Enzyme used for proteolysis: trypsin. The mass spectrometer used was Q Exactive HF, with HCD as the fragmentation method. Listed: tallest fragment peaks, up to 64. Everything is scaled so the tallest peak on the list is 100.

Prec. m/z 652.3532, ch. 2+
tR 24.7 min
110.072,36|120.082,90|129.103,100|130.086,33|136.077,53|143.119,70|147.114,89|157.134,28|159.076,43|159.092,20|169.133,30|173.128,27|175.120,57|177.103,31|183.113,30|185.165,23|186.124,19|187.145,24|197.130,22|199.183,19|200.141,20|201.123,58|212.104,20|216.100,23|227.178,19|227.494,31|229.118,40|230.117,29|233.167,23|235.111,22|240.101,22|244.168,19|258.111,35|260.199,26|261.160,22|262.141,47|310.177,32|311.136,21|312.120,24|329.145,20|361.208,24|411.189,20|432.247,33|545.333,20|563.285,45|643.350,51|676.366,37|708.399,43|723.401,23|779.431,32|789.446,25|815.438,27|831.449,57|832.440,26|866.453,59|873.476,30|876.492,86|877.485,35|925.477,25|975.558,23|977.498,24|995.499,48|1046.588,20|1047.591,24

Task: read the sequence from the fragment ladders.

Precursor neutral mass is 1302.692 Da (m/z 652.3532, charge state 2+).

y fragments, read from the C-terminus, starting with one water and one proton (19.018):
y1 147.114: +128.096 = K
y2 262.141: +115.027 = D
y3 361.208: +99.067 = V
y4 432.247: +71.039 = A
y5 563.285: +131.038 = M
y6 676.366: +113.081 = L/I
y7 789.446: +113.080 = L/I
y8 876.492: +87.046 = S
y9 975.558: +99.066 = V
y10 1046.588: +71.030 = A
Interval from the last y ion to the full peptide (MH+): 257.11 = a gap, perhaps A + W, or E + Q

From a start of one proton (1.007), the b ions read from the N-terminal end:
b2 258.111: +257.104 = a gap, perhaps A + W, or E + Q
b3 329.145: +71.034 = A

These singly charged ions give only part of the sequence: {257.104}AVSLLMAVDK. Leu and Ile weigh the same, so both are written L.

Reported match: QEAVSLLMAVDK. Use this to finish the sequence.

257.104 Da is QE, whose residues add up to 257.101.
Total: 1302.685 Da calculated, 1302.692 Da from the precursor.

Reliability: 0.99
Assignments: y1-H2O = 129.103, y1 = 147.114, y8 = 876.492, p-H2O 2+ = 643.350, y2 = 262.141, y5 = 563.285, y6 = 676.366, b2 = 258.111, y1-NH3 = 130.086, y4 = 432.247, a2 = 230.117, y7 = 789.446, b9-H2O = 925.477, y3 = 361.208, y10 M+1 = 1047.591, b3-NH3 = 312.120, b7-H2O = 723.401, y9 = 975.558, b2-H2O = 240.101, b3-H2O = 311.136, y10 = 1046.588, b3 = 329.145, b4-NH3 = 411.189